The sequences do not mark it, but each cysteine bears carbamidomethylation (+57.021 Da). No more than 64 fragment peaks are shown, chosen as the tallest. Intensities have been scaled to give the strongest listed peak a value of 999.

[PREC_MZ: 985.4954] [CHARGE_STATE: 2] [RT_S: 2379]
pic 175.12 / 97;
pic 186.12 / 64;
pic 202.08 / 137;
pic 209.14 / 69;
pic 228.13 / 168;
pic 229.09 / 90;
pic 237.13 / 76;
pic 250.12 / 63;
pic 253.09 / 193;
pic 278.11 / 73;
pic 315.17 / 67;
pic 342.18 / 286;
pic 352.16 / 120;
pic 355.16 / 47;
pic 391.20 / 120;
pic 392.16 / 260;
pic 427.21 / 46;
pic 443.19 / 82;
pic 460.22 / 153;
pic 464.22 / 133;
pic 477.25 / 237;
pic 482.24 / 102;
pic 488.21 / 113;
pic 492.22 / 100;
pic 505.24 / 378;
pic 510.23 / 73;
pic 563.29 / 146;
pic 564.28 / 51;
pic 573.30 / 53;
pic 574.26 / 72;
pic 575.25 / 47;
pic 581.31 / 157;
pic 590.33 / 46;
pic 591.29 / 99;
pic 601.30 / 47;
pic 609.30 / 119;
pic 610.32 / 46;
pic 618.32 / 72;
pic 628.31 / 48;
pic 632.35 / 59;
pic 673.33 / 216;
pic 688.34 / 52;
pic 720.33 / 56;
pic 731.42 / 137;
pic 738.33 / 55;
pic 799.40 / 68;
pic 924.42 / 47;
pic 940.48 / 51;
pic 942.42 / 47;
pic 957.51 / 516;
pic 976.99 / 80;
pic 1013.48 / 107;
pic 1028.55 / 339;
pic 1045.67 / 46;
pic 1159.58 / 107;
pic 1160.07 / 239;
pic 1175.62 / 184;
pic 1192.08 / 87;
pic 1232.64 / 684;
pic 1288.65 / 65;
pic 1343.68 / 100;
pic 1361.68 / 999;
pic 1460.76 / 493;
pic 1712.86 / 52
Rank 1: EKDHVEGFAPEVAWVTR (confidence 99%)
Mods: none
Explained intensity: 57%
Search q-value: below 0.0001
Protein's organism: Saccharomyces cerevisiae
Observed mass: 1968.976 Da
Order not shown by the fragments: E1-D3, P10-E11, A13-T16
Fragment matches: 175.12: y1, 209.14: internal-HV-CO, 237.13: internal-HV, 253.09: internal-DH, 352.16: internal-DHV, 355.16: b3-H2O, 482.24: a4, 492.22: b4-H2O, 510.23: b4, 581.31: a5, 591.29: b5-H2O, 609.30: b5, 632.35: y5, 720.33: b6-H2O, 731.42: y6, 738.33: b6, 799.40: y14^2+, 924.42: b8-H2O, 940.48: y8-NH3, 942.42: b8, 957.51: y8, 976.99: parent-NH3^2+, 1013.48: b9, 1028.55: y9, 1175.62: y10, 1232.64: y11, 1343.68: y12-H2O, 1361.68: y12, 1460.76: y13

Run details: Sample from Saccharomyces cerevisiae. enzyme=trypsin.